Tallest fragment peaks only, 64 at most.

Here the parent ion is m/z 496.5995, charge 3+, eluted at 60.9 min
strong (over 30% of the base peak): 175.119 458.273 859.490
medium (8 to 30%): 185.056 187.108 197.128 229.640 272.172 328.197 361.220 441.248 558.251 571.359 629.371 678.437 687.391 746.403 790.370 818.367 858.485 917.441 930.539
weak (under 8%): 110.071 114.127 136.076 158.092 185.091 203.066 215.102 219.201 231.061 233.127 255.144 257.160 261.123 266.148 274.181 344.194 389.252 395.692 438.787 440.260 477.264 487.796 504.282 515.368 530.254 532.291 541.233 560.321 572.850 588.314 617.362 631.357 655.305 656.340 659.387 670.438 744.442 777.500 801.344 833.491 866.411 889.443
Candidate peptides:
* DDNGK(me2)PYVLPSVR: fairly confident
Elemental formula: C66H106N18O21
Calculated mass: 1486.7780 Da
Precursor mass error: -0.9 ppm
Intensity explained: 59%
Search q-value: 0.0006
Precursor neutral mass: 1486.777 Da
Assignments:
| m/z | ion |
|---|---|
| 136.076 | imm(Y) |
| 158.092 | y1-NH3 |
| 175.119 | y1 |
| 185.091 | int(PS) |
| 187.108 | int(SV) |
| 203.066 | a2 |
| 229.640 | y4^2 |
| 231.061 | b2 |
| 233.127 | int(PY-CO) |
| 257.160 | y2-NH3 |
| 261.123 | int(PY) |
| 328.197 | int(NGK(me2)) |
| 344.194 | y3-NH3 |
| 361.220 | y3 |
| 440.260 | y4-H2O |
| 441.248 | y4-NH3 |
| 458.273 | y4 |
| 530.254 | a5 |
| 541.233 | b5-NH3 |
| 558.251 | b5 |
| 571.359 | y5 |
| 629.371 | y11^2 |
| 655.305 | b6 |
| 790.370 | a7 |
| 801.344 | b7-NH3 |
| 818.367 | b7 |
| 833.491 | y7 |
| 889.443 | a8 |
| 917.441 | b8 |
| 930.539 | y8 |

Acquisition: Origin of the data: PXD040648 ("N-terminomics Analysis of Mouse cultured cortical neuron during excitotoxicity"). The sample under study is from Mus musculus. The study asks which neuronal proteins are proteolytically processed during glutamate-induced excitotoxicity, using N-terminomics (TAILS) on cultured mouse cortical neurons. Untreated neurons and neurons treated with 100 µM glutamate, with or without 20 µM calpeptin, for 30 or 240 min were differentially dimethyl-labelled and combined 1:1, in three biological replicates. These runs appear to be fractions of a calpeptin plus glutamate, 240 min, replicate 3 mix. Sample conditions: strain: C57BL/6; material: primary cortical neurons (embryonic, 7 days in vitro); medium: neurobasal medium with B27; extract: N-terminal peptide enrichment (TAILS); fraction: fraction 2. Digestion: trypsin. For these measurements the instrument was LTQ Orbitrap and fragmentation was done by HCD.